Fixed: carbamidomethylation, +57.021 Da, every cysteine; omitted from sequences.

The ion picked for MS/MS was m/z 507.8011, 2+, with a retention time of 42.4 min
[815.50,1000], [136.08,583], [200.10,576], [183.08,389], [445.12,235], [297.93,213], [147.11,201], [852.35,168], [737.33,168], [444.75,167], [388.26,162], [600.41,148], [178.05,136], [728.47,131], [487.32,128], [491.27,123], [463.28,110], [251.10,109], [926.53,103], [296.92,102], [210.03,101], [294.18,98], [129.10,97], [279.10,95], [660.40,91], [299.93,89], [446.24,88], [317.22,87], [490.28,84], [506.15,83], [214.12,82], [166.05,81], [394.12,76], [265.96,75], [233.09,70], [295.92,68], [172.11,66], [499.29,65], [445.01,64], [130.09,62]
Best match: AQSQLVAGIK (confidence 99%)
Calculated monoisotopic mass: 1013.5869 Da; Precursor mass error: +0.7 ppm; Intensity explained: 51%; Bonds covered: 7 of 9; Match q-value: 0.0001; From protein: Cystatin-M (CST6, Q15828); Location: 77-86; Observed mass: 1013.588 Da; Order not fixed by the main ion series: A1-Q2, G8-I9
Ions assigned:
129.10 y1-H2O
130.09 y1-NH3
147.11 y1
172.11 a2
183.08 b2-NH3
200.10 b2
317.22 y3
388.26 y4
463.28 y9-H2O²⁺
487.32 y5
499.29 precursor-NH3²⁺
600.41 y6
728.47 y7
815.50 y8
926.53 y9-NH3
Likely co-fragmented peptide: YDDMAAAMK/2 at m/z 508.22, with b2 279.10, b3 394.12, y5 491.27, y7 737.33, y8 852.35

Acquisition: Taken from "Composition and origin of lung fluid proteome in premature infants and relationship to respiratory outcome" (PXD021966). The specimen is from Homo sapiens. Recorded for this sample: material: tracheal aspirate; clinical group: intubated premature infant with lung injury. Proteins were subjected to digestion with trypsin. Fragment spectra were generated by HCD and measured on Q Exactive.